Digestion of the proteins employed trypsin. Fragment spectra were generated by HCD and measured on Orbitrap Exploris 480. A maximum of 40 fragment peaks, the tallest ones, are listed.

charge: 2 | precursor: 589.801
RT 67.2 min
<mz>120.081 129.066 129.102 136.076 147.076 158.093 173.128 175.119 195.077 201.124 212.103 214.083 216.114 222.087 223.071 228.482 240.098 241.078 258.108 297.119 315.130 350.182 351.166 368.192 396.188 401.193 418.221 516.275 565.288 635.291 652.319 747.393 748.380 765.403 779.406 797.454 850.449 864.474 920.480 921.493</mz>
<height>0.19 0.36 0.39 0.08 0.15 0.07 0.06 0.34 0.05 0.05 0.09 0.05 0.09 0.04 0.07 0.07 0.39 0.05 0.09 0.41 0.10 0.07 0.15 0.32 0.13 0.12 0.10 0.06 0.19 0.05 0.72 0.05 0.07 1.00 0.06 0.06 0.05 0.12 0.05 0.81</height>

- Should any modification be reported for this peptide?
  No reportable modification.

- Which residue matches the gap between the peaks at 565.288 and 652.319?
  A difference of 87.031 is observed; it matches serine (S), residue mass 87.032.

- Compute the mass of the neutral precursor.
  Neutral mass: 1177.587 Da; formula: (m/z − 1.00728) × 2.

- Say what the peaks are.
  418.221 y3 +WRG; 565.288 y4 +F; 652.319 y5 +S; 765.403 y6 +L; 864.474 y7 +V; 921.493 y8 +G; 258.108 b2 +EQ; 315.130 b3 +G; 401.193 y3-17; 635.291 y5-17; 747.393 y6-18; 748.380 y6-17; 516.275 y9-18^2; 240.098 b2-18; 297.119 b3-18; 396.188 b4-18; 173.128 internal LS-28; 201.124 internal LS; 120.081 imm F

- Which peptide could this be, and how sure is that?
  EQGVLSFWRG
Probability: 99%